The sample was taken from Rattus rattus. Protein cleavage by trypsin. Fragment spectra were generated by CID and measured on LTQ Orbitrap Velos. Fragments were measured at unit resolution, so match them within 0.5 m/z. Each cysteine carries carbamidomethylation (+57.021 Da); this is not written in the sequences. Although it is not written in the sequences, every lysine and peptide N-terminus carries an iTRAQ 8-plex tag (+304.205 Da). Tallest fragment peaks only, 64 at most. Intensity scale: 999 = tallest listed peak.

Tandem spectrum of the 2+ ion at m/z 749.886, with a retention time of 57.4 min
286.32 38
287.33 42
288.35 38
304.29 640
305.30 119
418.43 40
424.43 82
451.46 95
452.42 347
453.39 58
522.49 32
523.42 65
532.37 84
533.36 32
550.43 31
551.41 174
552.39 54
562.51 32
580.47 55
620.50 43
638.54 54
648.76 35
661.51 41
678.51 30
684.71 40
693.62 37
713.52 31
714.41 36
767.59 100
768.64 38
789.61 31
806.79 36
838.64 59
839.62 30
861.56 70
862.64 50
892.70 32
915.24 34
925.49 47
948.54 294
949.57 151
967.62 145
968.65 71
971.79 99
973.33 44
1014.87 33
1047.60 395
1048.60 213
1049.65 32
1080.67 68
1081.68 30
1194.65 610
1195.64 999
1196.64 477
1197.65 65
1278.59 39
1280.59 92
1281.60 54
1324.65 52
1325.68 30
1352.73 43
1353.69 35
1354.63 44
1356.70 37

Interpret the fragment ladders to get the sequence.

Precursor (2+) at m/z 749.886: neutral mass 1497.757 Da.

y series | from C-terminus | start H2O + H+ (19.018):
y2 304.29: +285.27 = a gap that could be E + R, or V + W
y4 532.37: +228.08 = a gap that could be D + L/I, or E + V, or M + P, or N + N
y5 661.51: +129.14 = E
y7 861.56: +200.05 = a gap that could be A + E, or L/I + S, or T + V
y8 948.54: +86.98 = S
y9 1047.60: +99.06 = V
Final y -> MH+: 451.16 = F with the terminal +304.21

b series, N-terminal residue first, counted from a proton (1.007):
b1 452.42: +451.41 = F with the terminal +304.21
b2 551.41: +98.99 = V
b3 638.54: +87.13 = S
b4 767.59: +129.05 = E
b5 838.64: +71.05 = A
b6 967.62: +128.98 = E
b7 1080.67: +113.05 = L/I
b8 1195.64: +114.97 = D
b9 1324.65: +129.01 = E
Gap from the last b ion to MH+ - H2O: 156.10 = R

matched_peptide = FVSEAELDER; calculated_mass = 1497.762 Da. The masses do not tell L from I, so that choice is not read from the ladders.

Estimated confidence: very strong
Fragment annotation: y2-H2O = 286.32 | y2-NH3 = 287.33 | y2 = 304.29 | a1 = 424.43 | b1 = 452.42 | b1 isotope = 453.39 | a2 = 523.42 | y4 = 532.37 | b2 = 551.41 | b2 isotope = 552.39 | b3-H2O = 620.50 | b3 = 638.54 | y5 = 661.51 | y6-H2O = 714.41 | b4 = 767.59 | b4 isotope = 768.64 | b5 = 838.64 | b5 isotope = 839.62 | y7 = 861.56 | y7 isotope = 862.64 | y8 = 948.54 | b6 = 967.62 | b6 isotope = 968.65 | y9 = 1047.60 | y9 isotope = 1048.60 | b7 = 1080.67 | b7 isotope = 1081.68 | b8 = 1195.64 | b8 isotope = 1196.64 | b9 = 1324.65 | b9 isotope = 1325.68